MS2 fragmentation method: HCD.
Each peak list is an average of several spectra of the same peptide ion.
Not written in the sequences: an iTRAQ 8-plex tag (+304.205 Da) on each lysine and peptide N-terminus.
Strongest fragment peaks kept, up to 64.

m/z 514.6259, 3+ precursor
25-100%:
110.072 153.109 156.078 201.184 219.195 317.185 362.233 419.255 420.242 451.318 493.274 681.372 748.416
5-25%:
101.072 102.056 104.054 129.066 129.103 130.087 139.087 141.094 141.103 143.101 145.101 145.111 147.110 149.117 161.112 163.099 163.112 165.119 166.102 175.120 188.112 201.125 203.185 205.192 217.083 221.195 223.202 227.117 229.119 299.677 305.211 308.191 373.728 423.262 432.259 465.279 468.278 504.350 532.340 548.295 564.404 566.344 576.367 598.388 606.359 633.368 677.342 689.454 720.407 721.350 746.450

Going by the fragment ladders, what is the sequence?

Precursor neutral mass is 1540.856 Da (m/z 514.6259, charge state 3+).

Starting from water plus a proton (19.018), the y series reads from the C-terminus:
y1 451.318: +432.300 = K(+304.21)
y2 566.344: +115.026 = D
y3 681.372: +115.028 = D
Taking the last y ion from MH+ leaves 860.49 = a stretch that the mass alone does not identify

b ladder, starting at 1.007 for a proton, read from the N-terminus:
b1 419.255: +418.248 = N with the terminal +304.21
b2 532.340: +113.085 = L/I
b4 748.416: +216.076 = a mass that would fit C + L/I, or D + T, or E + S

From b 748.416, y 681.372 and the neutral mass: 113.08 = L/I

Result: NL<216.076>LDDK, incomplete where a mass is shown. Each L may be isoleucine.

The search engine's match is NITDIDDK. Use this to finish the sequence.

Gap 216.076 -> TD (216.075)
Calculated mass 1540.856 Da; observed 1540.856 Da.

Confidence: confident
Assignments: 305.21: tag ion, 419.26: b1, 451.32: y1, 504.35: a2, 532.34: b2, 566.34: y2, 681.37: y3, 748.42: b4